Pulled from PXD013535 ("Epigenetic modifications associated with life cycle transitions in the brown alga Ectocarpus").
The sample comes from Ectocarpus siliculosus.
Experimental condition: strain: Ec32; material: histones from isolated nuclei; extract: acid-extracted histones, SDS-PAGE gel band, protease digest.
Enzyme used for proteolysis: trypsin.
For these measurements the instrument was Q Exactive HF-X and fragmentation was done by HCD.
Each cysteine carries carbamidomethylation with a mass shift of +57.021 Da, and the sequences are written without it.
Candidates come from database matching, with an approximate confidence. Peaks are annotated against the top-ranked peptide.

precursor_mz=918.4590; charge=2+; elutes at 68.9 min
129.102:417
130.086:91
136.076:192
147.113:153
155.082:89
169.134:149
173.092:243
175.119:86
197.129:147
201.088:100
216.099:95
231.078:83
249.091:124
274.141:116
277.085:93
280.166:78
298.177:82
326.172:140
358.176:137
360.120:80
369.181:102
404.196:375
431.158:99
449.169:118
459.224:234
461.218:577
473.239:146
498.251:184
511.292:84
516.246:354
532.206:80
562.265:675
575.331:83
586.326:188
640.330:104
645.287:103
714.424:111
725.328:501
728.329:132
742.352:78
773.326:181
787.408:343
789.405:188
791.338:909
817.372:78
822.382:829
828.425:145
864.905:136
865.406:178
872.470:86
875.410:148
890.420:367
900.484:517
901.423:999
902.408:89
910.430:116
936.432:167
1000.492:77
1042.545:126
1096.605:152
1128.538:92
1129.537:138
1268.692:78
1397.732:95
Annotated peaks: 936.432 y9 | 511.292 b5 | 640.330 b6 +E | 787.408 b7 +F | 900.484 b8 +L | 1096.605 b10 +PV | 1268.692 b12 +TA | 1397.732 b13 +E | 173.092 y2-H2O | 274.141 y3-H2O
Likeliest peptide: ADKPVEFLPVTAEM[Oxidation]TAT
How sure: high, 90%
Other possibilities: nothing close
Chemical formula: C81H130N18O28S
Calculated monoisotopic mass: 1834.9023 Da
Matched intensity: 14%
Cleavages seen: 7 of 16
Protein's organism: Ectocarpus siliculosus
Termini: one end was not made by the enzyme
Order not fixed by the main ion series: A1-V5, P9-V10, T11-A12, M14-T17